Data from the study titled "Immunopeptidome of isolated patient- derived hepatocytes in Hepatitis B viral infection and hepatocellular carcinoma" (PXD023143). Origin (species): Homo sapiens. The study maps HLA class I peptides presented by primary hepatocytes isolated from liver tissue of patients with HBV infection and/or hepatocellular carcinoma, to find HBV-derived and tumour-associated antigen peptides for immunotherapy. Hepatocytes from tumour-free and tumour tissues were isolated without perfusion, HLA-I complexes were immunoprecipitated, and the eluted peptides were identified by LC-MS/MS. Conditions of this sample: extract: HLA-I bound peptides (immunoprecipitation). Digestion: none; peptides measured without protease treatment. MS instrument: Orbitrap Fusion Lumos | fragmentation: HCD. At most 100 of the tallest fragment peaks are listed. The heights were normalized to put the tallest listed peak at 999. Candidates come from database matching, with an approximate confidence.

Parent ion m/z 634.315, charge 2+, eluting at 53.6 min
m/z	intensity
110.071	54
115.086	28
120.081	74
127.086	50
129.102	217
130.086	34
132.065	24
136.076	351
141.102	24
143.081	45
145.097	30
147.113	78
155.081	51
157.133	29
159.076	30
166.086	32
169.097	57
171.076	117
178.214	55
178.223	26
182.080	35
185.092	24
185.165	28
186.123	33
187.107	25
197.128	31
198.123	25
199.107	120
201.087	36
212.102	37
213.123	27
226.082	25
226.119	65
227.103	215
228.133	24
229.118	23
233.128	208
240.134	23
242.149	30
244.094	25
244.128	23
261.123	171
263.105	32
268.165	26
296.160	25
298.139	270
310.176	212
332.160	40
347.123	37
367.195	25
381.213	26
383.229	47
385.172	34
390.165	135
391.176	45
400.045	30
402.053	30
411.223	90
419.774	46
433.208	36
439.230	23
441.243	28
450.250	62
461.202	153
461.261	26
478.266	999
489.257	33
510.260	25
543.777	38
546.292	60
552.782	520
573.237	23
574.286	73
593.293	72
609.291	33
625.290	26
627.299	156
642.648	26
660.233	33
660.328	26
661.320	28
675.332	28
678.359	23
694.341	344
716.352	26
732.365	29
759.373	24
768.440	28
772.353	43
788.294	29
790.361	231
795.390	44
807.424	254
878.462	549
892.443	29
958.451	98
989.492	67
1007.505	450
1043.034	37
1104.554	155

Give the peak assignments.
y1 +K = 147.113, y2 +Y = 310.176, y3 +A = 381.213, y4 +P = 478.266, y5 +D = 593.293, y6 +T = 694.341, y7 +I = 807.424, y8 +A = 878.462, y9 +E = 1007.505, y10 +P = 1104.554, y10 2+ = 552.782, b2 +YP = 261.123, b3 +E = 390.165, b4 +A = 461.202, b5 +I = 574.286, b6 +T = 675.332, b7 +D = 790.361, b9 +PA = 958.451, y1-H2O = 129.102, y1-NH3 = 130.086, y9-H2O = 989.492, y10-H2O 2+ = 543.777, b7-H2O = 772.353, a2 = 233.128, a4 = 433.208, a5 = 546.292, internal PA-CO = 141.102, internal PA = 169.097, internal PE-CO = 199.107, internal EA = 201.087, internal PE = 227.103, internal PEA = 298.139, internal PAY = 332.160, internal TDPA = 385.172, internal PEAI = 411.223, internal PEAITD = 627.299, imm(Y) = 136.076

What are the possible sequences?
YPEAITDPAYK
Estimated confidence: 0.99